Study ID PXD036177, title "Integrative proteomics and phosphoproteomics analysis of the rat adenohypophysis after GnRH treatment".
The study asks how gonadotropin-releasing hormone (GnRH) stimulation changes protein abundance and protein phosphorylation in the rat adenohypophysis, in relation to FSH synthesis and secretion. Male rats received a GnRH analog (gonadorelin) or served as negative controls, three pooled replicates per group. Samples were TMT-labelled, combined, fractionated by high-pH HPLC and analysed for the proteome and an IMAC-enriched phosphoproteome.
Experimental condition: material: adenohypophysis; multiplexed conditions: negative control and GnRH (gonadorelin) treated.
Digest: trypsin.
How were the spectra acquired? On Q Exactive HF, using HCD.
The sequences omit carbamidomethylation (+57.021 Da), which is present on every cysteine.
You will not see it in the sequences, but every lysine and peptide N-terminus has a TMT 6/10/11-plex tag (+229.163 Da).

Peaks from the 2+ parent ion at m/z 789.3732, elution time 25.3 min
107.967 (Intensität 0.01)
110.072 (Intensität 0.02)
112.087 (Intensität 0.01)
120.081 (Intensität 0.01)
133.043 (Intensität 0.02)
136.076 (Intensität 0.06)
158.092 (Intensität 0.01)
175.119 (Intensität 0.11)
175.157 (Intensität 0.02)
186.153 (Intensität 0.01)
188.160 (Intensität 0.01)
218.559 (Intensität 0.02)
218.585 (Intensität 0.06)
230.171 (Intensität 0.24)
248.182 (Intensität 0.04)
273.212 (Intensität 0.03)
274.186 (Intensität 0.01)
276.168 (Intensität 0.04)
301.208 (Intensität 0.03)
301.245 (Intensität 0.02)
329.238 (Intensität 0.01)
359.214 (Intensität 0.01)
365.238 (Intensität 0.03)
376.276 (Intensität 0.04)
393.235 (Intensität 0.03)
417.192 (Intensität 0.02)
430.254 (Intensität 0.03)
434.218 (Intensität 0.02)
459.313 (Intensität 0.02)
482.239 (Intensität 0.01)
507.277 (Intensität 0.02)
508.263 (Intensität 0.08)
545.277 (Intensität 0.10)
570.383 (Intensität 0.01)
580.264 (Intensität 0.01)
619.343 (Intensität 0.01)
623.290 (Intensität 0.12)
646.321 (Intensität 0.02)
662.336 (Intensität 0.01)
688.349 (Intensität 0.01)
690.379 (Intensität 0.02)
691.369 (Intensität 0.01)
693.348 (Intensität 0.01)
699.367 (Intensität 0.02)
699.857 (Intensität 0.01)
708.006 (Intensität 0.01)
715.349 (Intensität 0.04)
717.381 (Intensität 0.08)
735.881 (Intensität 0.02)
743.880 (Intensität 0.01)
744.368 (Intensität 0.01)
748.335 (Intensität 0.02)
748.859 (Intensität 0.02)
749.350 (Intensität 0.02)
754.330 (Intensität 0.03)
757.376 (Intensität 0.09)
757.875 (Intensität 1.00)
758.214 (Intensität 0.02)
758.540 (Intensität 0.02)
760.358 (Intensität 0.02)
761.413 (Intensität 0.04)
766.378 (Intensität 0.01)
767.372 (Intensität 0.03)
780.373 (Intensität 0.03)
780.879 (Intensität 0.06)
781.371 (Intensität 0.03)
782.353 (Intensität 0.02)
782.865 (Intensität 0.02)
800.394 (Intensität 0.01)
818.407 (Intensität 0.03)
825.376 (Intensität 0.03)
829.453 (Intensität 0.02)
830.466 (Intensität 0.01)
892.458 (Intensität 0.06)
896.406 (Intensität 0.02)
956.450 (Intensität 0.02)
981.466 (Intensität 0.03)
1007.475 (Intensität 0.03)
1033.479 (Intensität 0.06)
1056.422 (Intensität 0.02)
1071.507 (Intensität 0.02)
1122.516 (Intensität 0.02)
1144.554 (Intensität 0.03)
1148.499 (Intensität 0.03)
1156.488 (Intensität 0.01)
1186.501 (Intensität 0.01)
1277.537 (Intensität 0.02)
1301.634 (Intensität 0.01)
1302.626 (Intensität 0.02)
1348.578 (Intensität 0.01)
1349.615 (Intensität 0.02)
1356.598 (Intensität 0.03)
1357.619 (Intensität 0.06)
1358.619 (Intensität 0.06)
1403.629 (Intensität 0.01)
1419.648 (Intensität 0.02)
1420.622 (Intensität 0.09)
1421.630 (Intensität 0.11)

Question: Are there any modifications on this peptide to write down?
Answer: Negative.

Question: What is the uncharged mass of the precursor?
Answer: 1576.732 Da, i.e. (m/z − 1.00728) × 2.

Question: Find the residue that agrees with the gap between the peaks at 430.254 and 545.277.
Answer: Taking the difference yields 115.023, in agreement with aspartate (D), residue mass 115.027.

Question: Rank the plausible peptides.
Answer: AEDTATYYCVR
Confidence: 90%
Competing matches: none close

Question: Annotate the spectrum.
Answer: 112.087 -> immonium R-17; 133.043 -> immonium C(cam); 136.076 -> immonium Y; 158.092 -> y1-17; 175.119 -> y1; 230.171 -> tag ion; 273.212 -> a1; 274.186 -> y2; 301.208 -> b1; 417.192 -> y3-17; 430.254 -> b2; 434.218 -> y3; 545.277 -> b3; 580.264 -> y4-17; 646.321 -> b4; 760.358 -> y5; 780.373 -> prec-18^2; 780.879 -> prec-17^2; 800.394 -> b6-18; 818.407 -> b6; 981.466 -> b7; 1033.479 -> y8; 1144.554 -> b8; 1148.499 -> y9; 1277.537 -> y10; 1403.629 -> b10

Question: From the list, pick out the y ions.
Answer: y1, y2, y3, y5, y8, y9 and y10.

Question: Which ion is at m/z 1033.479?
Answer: For m/z 1033.479, the assignment is y8: the last 8 residues (TATYYCVR), charge 1+.